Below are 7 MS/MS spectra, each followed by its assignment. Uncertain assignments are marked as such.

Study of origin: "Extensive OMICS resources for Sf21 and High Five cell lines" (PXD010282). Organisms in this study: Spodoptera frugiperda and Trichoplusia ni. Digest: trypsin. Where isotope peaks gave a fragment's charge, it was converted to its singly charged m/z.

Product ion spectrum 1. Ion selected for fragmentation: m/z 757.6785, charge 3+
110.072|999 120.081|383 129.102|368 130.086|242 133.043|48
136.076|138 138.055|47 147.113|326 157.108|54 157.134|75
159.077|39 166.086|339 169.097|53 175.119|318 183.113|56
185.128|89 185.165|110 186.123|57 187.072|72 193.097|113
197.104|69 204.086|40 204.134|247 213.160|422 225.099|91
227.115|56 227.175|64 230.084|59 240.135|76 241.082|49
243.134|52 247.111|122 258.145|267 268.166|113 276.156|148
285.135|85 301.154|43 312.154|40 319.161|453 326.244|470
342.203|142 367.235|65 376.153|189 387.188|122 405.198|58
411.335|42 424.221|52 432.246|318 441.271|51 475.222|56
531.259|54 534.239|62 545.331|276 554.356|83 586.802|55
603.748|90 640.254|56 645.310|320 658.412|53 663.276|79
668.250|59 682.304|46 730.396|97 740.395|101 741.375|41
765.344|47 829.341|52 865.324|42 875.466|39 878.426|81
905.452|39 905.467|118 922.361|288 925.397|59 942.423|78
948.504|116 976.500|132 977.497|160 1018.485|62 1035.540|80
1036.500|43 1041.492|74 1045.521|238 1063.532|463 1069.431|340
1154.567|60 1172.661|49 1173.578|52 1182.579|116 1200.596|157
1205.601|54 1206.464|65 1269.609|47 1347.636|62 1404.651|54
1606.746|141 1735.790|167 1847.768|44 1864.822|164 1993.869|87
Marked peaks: y1 at 147.11, y2 at 276.16, y3 at 405.20, y4 at 534.24, y5 at 663.28, y8 at 922.36, y9 at 1069.43, y10^2 at 603.75, b5 at 645.31, b7 at 905.47, b8 at 976.50, b9 at 1063.53, b10 at 1200.60, b14 at 1606.75, b15 at 1735.79, b16 at 1864.82, b17 at 1993.87, y1-H2O at 129.10, y1-NH3 at 130.09, y2-H2O at 258.15, y3-H2O at 387.19, b6-NH3 at 741.38, b9-H2O at 1045.52, b10-H2O at 1182.58, a8 at 948.50, a9 at 1035.54, int(AS) at 159.08, int(SH-CO) at 197.10, int(SH) at 225.10, int(HF) at 285.14, imm. H at 110.07, imm. F at 120.08, imm. Y at 136.08, b8+i at 977.50
Putative IDs:
* RPYNNIFASHFGSDEEEEK as its M+2 isotope (0.99)
Elemental formula: C99H141N27O35; Share of listed intensity explained: 50%; Bonds covered: 11 of 18; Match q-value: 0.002; Precursor neutral mass: 2270.014 Da (M+2 peak); Residues whose order the peaks leave open: R1-N5, I6-F7, G12-D14

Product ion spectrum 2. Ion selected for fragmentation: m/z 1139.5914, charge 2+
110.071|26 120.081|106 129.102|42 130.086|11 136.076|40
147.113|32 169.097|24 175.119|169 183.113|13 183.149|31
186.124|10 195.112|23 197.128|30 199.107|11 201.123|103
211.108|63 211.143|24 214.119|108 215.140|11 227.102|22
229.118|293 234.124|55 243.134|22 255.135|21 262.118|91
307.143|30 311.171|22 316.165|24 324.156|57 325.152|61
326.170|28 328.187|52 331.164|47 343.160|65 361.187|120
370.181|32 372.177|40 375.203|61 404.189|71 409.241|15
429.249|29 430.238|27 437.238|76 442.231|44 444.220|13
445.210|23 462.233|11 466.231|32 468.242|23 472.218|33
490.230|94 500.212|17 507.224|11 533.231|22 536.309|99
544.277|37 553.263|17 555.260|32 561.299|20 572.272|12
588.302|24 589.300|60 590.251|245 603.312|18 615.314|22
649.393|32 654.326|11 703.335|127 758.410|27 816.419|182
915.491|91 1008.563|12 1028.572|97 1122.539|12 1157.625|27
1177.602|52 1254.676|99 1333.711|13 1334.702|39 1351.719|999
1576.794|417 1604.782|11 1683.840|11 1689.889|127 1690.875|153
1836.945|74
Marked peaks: y1 at 175.12, y3 at 404.19, y4 at 533.23, y5 at 590.25, y6 at 703.34, y7 at 816.42, y8 at 915.49, y9 at 1028.57, y10 at 1157.63, y11 at 1254.68, y12 at 1351.72, y15 at 1576.79, y16 at 1689.89, y17 at 1836.95, b2 at 229.12, b3 at 328.19, b4 at 442.23, b5 at 589.30, y12-H2O at 1333.71, y12-NH3 at 1334.70, b2-H2O at 211.11, b5-NH3 at 572.27, a2 at 201.12, a5 at 561.30, int(AP) at 169.10, int(VN-CO) at 186.12, int(PP) at 195.11, int(PE-CO) at 199.11, int(VN) at 214.12, int(EL-CO) at 215.14, int(PE) at 227.10, int(NF-CO) at 234.12, int(EL) at 243.13, int(NF) at 262.12, int(PPE) at 324.16, int(EVN-H2O) at 325.15, int(EVN) at 343.16, int(VNF) at 361.19, int(NFI) at 375.20, int(PPEL) at 437.24, int(NFIN[Ammonia-loss]) at 472.22, int(EVNF) at 490.23, int(PPELV) at 536.31, int(PPELVL) at 649.39, imm. F at 120.08
Putative IDs:
* VEVNFIN[Ammonia-loss]GAPPELVLLGENDR (0.70)
Precursor neutral mass: 2277.168 Da

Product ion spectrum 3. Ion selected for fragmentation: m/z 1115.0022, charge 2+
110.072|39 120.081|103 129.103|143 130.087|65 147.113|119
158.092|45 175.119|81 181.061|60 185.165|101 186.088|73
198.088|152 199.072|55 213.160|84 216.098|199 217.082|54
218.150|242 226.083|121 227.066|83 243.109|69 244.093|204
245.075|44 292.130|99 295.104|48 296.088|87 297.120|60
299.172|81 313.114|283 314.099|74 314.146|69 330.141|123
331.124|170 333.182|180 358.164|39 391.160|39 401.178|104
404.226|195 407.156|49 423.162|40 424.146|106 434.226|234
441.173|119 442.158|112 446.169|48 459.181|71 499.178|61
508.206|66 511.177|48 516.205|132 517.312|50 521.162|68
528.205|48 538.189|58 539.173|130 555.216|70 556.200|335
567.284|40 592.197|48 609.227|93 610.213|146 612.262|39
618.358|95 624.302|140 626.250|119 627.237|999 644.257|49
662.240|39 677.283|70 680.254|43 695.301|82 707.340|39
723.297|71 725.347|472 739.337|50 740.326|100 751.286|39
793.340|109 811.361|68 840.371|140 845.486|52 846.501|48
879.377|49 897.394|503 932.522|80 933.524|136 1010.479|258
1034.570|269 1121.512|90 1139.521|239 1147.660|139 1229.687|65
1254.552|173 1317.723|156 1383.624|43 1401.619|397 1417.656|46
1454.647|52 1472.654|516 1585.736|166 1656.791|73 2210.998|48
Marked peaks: y1 at 147.11, y2 at 218.15, y3 at 333.18, y4 at 434.23, y5 at 624.30, y6 at 725.35, y7 at 840.37, y8 at 897.39, y9 at 1010.48, y10 at 1139.52, y11 at 1254.55, y12 at 1401.62, y13 at 1472.65, y14 at 1585.74, y15 at 1656.79, b2 at 244.09, b3 at 331.12, b4 at 459.18, b6 at 644.26, y1-H2O at 129.10, y1-NH3 at 130.09, y6-H2O at 707.34, y8-H2O at 879.38, y10-H2O at 1121.51, y13-H2O at 1454.65, b2-H2O at 226.08, b2-NH3 at 227.07, b3-H2O at 313.11, b3-NH3 at 314.10, b4-H2O at 441.17, b4-NH3 at 442.16, b5-H2O at 555.22, b5-NH3 at 556.20, b6-H2O at 626.25, b6-NH3 at 627.24, b7-H2O at 739.34, b7-NH3 at 740.33, b8-NH3 at 811.36, a2 at 216.10, int(NA-CO) at 158.09, int(NA) at 186.09, int(DT-H2O) at 199.07, int(DT) at 217.08, int(QN) at 243.11, int(DE) at 245.08, int(TW[Trp->Kynurenin]) at 292.13, int(NAL) at 299.17, int(QNA) at 314.15, int(SQN) at 330.14, int(DEL) at 358.16, int(SQNA) at 401.18, int(DTW[Trp->Kynurenin]) at 407.16, int(DTW[Trp->Kynurenin]T) at 508.21, imm. F at 120.08
Putative IDs:
* QDSQNALAFDELGDTW[Trp->Kynurenin]TDAK (0.90)
Elemental formula: C94H141N25O38; Share of listed intensity explained: 70%; Bonds covered: 18 of 19; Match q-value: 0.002; Precursor neutral mass: 2227.990 Da; Residues whose order the peaks leave open: Q1-D2

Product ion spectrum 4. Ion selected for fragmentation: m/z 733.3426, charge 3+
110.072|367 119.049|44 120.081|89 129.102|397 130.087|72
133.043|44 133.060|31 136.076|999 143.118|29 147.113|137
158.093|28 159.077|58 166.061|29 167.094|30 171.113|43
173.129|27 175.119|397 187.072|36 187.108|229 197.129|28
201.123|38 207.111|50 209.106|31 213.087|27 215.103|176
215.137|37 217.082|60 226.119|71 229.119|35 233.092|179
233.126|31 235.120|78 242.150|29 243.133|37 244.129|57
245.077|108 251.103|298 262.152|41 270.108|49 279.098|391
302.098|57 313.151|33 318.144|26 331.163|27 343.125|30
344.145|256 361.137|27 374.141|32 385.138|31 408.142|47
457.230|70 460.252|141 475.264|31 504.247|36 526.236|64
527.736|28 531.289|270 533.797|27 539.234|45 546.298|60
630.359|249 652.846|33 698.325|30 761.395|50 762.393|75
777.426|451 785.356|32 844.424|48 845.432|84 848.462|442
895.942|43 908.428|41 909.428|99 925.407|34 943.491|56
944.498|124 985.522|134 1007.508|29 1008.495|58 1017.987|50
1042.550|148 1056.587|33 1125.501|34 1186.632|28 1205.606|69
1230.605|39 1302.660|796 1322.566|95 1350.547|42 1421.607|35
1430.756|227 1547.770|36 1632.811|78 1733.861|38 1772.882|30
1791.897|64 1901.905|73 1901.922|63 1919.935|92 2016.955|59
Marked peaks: y1 at 175.12, y4 at 460.25, y5 at 531.29, y6 at 630.36, y7 at 777.43, y8 at 848.46, y9 at 985.52, y10 at 1042.55, y11 at 1205.61, y12 at 1302.66, y13 at 1430.76, y15 at 1632.81, y16 at 1733.86, y17^2 at 895.94, y18 at 1919.94, y19^2 at 1017.99, b2 at 279.10, b3 at 408.14, b13 at 1421.61, y1-NH3 at 158.09, y17-H2O at 1772.88, y18-H2O at 1901.92, y19-H2O at 2016.96, a2 at 251.10, int(VA-CO) at 143.12, int(GT) at 159.08, int(VA) at 171.11, int(EG) at 187.07, int(ID-CO) at 201.12, int(HA) at 209.11, int(DE-CO) at 217.08, int(ID) at 229.12, int(AGI) at 242.15, int(DK) at 244.13, int(DE) at 245.08, int(DEG) at 302.10, int(SDK-H2O) at 313.15, int(PYG) at 318.14, int(SDK) at 331.16, int(GTSD) at 361.14, int(DKPY) at 504.25, imm. H at 110.07, imm. F at 120.08, imm. Y at 136.08
Putative IDs:
* YDEGTSDKPYGHAFVAGIDR (0.99)
Elemental formula: C97H140N26O33; Share of listed intensity explained: 64%; Bonds covered: 16 of 19; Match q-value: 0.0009; Precursor neutral mass: 2197.006 Da; Peptide ends: one end was not made by the enzyme; Residues whose order the peaks leave open: S6-D7, G17-D19

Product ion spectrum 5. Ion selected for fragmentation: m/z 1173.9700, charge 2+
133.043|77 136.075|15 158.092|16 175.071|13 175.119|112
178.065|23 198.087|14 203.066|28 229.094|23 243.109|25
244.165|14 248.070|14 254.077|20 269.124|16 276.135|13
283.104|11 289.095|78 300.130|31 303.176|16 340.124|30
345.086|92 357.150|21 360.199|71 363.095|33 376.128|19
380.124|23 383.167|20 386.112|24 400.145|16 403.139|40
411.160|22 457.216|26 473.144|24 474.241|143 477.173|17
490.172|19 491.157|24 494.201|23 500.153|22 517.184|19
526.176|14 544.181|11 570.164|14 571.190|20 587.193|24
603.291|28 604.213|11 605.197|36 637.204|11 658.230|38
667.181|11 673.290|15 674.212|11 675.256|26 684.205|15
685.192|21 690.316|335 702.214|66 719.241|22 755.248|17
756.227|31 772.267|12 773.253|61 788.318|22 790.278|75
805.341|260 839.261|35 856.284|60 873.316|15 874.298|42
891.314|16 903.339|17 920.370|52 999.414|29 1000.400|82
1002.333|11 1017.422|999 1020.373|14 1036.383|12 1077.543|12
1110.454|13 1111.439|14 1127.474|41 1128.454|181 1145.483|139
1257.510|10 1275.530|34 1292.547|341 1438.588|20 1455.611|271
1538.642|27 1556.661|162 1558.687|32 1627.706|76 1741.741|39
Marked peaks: y1 at 175.12, y2 at 303.18, y3 at 360.20, y4 at 474.24, y6 at 690.32, y7 at 805.34, y8 at 920.37, y9 at 1017.42, y10 at 1145.48, y11 at 1292.55, y12 at 1455.61, y13 at 1556.66, y14 at 1627.71, y15 at 1741.74, b2 at 203.07, b3 at 363.10, b4 at 491.16, b5 at 605.20, b6 at 719.24, b7 at 790.28, y1-NH3 at 158.09, y4-NH3 at 457.22, y6-NH3 at 673.29, y7-NH3 at 788.32, y8-NH3 at 903.34, y9-H2O at 999.41, y9-NH3 at 1000.40, y10-H2O at 1127.47, y10-NH3 at 1128.45, y11-NH3 at 1275.53, y12-NH3 at 1438.59, y13-H2O at 1538.64, b3-H2O at 345.09, b4-H2O at 473.14, b5-H2O at 587.19, b6-NH3 at 702.21, b7-H2O at 772.27, b7-NH3 at 773.25, b8-H2O at 873.32, b8-NH3 at 874.30, b9-H2O at 1036.38, a2 at 175.07, int(NN) at 229.09, int(QN) at 243.11, int(SC[Carbamidomethyl]) at 248.07, int(FQ) at 276.14, int(C[Carbamidomethyl]Q) at 289.10, int(NNA) at 300.13, int(QNN) at 357.15, int(SC[Carbamidomethyl]Q) at 376.13, int(C[Carbamidomethyl]QN) at 403.14, int(SC[Carbamidomethyl]QN) at 490.17, int(C[Carbamidomethyl]QNN) at 517.18, int(PDDSEN) at 658.23, imm. C(cam) at 133.04, imm. Y at 136.08
Putative IDs:
* DSC[Carbamidomethyl]QNNATYFQPDDSENGQR as its M+1 isotope (0.99)
Elemental formula: C93H136N30O40S; Share of listed intensity explained: 86%; Bonds covered: 17 of 19; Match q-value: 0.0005; Precursor neutral mass: 2345.925 Da (M+1 peak); Residues whose order the peaks leave open: D1-S2, S15-E16

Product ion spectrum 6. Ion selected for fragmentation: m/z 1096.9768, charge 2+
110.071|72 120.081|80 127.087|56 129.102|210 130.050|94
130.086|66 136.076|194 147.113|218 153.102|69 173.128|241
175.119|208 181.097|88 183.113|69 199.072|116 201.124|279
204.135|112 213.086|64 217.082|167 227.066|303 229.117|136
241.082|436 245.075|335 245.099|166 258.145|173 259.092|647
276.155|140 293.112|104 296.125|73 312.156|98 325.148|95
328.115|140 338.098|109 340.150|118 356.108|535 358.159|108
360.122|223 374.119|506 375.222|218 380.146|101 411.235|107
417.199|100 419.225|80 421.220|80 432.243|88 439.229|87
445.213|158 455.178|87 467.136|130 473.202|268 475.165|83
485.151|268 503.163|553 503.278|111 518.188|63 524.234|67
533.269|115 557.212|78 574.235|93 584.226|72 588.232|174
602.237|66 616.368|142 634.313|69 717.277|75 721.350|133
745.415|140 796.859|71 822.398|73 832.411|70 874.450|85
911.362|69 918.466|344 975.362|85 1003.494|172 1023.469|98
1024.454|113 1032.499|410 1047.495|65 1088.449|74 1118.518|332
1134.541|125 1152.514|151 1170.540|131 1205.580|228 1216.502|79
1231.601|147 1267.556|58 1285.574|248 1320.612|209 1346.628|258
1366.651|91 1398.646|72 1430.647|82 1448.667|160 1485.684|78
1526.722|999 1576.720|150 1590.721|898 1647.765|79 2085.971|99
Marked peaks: y1 at 147.11, y2 at 276.16, y3 at 375.22, y4 at 503.28, y5 at 616.37, y6 at 745.42, y7 at 874.45, y8 at 1003.49, y9 at 1118.52, y10 at 1231.60, y11 at 1346.63, y13 at 1590.72, b2 at 245.08, b3 at 374.12, b4 at 503.16, b5 at 602.24, y1-H2O at 129.10, y1-NH3 at 130.09, y2-H2O at 258.15, y13-CH4SO at 1526.72, b2-H2O at 227.07, b3-H2O at 356.11, b4-H2O at 485.15, b5-H2O at 584.23, a2 at 217.08, a4 at 475.17, a5 at 574.24, int(EEV-H2O) at 340.15, int(EEV) at 358.16, int(PM[Oxidation]D) at 360.12, int(PM[Oxidation]DID) at 588.23, int(PM[Oxidation]DIDE) at 717.28
Putative IDs:
* EDEEVPM[Oxidation]DIDEEELQVEK as its M+1 isotope (0.98)
Elemental formula: C90H142N20O41S; Share of listed intensity explained: 47%; Bonds covered: 15 of 17; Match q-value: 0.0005; Precursor neutral mass: 2191.939 Da (M+1 peak); Residues whose order the peaks leave open: E1-D2, P6-M7

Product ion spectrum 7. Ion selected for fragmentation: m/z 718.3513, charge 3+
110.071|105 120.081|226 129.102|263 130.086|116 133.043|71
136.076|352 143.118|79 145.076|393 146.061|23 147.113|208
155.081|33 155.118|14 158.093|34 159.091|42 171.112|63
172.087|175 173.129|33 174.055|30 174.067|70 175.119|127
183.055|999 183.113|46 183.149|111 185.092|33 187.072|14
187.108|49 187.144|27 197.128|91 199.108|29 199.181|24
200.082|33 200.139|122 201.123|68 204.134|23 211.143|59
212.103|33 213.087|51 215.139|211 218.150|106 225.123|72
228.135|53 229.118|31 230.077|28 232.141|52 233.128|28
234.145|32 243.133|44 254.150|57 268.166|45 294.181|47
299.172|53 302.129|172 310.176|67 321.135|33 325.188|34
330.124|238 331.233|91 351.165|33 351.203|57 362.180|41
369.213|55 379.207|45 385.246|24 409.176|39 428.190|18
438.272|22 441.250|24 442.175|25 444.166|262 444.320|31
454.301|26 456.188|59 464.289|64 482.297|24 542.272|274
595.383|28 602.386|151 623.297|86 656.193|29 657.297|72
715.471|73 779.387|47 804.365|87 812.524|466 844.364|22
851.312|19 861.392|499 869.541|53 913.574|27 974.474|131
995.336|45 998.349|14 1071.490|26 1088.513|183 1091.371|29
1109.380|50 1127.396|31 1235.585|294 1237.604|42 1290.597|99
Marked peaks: y1 at 147.11, y2 at 218.15, y3 at 331.23, y4 at 444.32, y6 at 602.39, y7 at 715.47, y8 at 812.52, y9 at 913.57, b2 at 243.13, b10 at 1127.40, y1-H2O at 129.10, y1-NH3 at 130.09, y2-H2O at 200.14, y2-NH3 at 201.12, b2-H2O at 225.12, b4-H2O at 442.18, b9-H2O at 995.34, b10-H2O at 1109.38, a2 at 215.14, imm. C(cam) at 133.04
Putative IDs:
* ELGC[Carbamidomethyl]LDGEDNLTPLGTILAK plus an aluminium ion in place of three protons (+23.958 Da), site not determined (0.90)
Precursor neutral mass: 2152.032 Da